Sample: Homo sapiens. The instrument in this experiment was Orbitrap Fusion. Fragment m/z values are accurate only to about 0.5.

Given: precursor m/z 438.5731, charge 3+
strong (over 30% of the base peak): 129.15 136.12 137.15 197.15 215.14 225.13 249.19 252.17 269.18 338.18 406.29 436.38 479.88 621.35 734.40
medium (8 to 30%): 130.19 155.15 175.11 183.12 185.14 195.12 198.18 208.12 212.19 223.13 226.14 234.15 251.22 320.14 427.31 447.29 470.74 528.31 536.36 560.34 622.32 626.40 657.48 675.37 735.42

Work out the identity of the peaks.
137.15: y1-H2O | 155.15: y1 | 195.12: y2-NH3 | 208.12: y6+++ | 212.19: y2 | 215.14: a2 | 225.13: b2-H2O | 251.22: y3-H2O | 269.18: y3 | 338.18: b6-H2O++ or b3-H2O | 406.29: y4 | 427.31: y8-H2O++ | 436.38: y8++ | 470.74: y9-H2O++ | 479.88: y9++ | 536.36: y10++ | 621.35: y6 | 622.32: y6 iso1 | 675.37: b6-H2O | 734.40: y7 | 735.42: y7 iso1

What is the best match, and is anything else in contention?
EIISHISQHGGK[Label:13C(6)15N(2)]
Probability correct: 99%

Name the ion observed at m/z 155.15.
It is y1 at m/z 155.15: the last residue (K), charge 1+.

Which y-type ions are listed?
y1, y2, y3, y4, y6, y7, y8, y9 and y10.

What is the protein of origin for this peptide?
Structural maintenance of chromosomes flexible hinge domain-containing protein 1 (SMCHD1, A6NHR9), residues 760 to 771.